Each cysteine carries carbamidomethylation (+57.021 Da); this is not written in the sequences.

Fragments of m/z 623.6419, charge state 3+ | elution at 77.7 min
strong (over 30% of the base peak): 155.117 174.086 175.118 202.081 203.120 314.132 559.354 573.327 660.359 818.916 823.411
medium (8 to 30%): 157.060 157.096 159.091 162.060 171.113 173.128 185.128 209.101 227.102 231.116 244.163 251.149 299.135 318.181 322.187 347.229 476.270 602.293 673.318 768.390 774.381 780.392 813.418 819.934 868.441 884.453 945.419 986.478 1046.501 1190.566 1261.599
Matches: unknown

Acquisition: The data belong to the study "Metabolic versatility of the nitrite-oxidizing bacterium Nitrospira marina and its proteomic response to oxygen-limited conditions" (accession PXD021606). The material is from Nitrospira marina Nb-295. The sample: strain: Nb-295; material: cells. Cleavage enzyme: trypsin. The instrument used was Q Exactive.